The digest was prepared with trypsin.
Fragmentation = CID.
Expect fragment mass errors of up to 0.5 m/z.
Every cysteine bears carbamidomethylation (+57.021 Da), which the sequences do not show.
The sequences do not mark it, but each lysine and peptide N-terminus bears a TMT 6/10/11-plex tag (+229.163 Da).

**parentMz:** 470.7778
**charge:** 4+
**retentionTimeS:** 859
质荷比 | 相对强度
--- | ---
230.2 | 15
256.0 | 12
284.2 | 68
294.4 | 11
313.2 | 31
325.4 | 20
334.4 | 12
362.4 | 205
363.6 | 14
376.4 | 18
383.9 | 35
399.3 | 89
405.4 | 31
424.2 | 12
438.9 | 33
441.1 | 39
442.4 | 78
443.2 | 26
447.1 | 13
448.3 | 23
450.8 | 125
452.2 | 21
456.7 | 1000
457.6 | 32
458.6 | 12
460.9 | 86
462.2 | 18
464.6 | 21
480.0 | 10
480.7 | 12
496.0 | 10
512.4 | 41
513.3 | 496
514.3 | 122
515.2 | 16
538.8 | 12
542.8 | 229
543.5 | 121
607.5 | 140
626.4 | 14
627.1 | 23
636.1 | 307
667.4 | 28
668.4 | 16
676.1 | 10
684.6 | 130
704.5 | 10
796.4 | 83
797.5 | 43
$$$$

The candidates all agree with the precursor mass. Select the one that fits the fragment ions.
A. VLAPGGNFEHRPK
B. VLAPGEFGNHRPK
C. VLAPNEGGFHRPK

Choice B, VLAPGEFGNHRPK.

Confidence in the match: high, 99%
Fragment matches:
- 362.4: y7^3+
- 383.9: y4^2+
- 442.4: b2
- 443.2: b2 M+1
- 456.7: y10^3+
- 513.3: b3
- 514.3: b3 M+1
- 542.8: y7^2+
- 607.5: y8^2+
- 636.1: y9^2+
- 667.4: b5
- 668.4: b5 M+1
- 684.6: y10^2+
- 796.4: b6
- 797.5: b6 M+1